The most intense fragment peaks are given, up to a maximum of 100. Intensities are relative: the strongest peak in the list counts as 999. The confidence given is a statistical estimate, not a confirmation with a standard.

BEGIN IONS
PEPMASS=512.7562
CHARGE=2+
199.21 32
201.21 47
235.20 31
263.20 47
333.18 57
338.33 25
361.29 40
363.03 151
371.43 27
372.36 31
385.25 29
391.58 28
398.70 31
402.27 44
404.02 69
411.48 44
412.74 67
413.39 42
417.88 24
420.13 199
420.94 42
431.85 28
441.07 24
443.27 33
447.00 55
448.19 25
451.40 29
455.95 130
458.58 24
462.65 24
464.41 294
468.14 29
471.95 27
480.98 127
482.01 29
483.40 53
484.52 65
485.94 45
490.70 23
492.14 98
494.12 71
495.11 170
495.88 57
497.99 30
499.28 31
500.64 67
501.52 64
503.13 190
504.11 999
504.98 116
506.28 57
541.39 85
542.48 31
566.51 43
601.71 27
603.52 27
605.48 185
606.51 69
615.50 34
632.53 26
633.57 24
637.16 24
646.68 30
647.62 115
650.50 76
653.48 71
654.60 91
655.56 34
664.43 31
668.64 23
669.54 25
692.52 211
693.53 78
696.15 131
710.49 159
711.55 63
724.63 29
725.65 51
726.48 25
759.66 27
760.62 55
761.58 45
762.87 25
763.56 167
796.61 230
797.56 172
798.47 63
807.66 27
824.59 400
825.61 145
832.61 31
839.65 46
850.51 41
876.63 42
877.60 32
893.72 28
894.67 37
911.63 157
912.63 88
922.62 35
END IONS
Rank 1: ISNGSDLYR [99%]
Calculated monoisotopic mass: 1023.4985 Da
Matched intensity: 33%
Bond coverage: 8 of 8
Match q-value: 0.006
Observed mass: 1023.498 Da
Stretches of unproven order: none
Fragment annotation:
  201.21 b2
  338.33 y2
  372.36 b4
  451.40 y3
  504.11 precursor-H2O^2
  566.51 y4
  653.48 y5
  669.54 b7-H2O
  692.52 y6-H2O
  710.49 y6
  711.55 y6 13C
  824.59 y7
  825.61 y7 13C
  832.61 b8-H2O
  850.51 b8
  911.63 y8
  912.63 y8 13C

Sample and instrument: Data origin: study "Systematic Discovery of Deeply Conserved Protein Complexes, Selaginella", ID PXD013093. Organism of origin: Selaginella moellendorffii. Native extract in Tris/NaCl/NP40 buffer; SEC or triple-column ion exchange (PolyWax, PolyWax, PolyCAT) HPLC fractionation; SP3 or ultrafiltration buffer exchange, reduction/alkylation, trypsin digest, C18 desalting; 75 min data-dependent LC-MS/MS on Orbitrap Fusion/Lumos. Recorded for this sample: run type: fraction series; material: green tissue; extract: native protein extract, size exclusion chromatography; fraction: SEC fraction 20. Cleaved with trypsin. The instrument used was Orbitrap Fusion Lumos. Fragment m/z values are accurate only to about 0.5.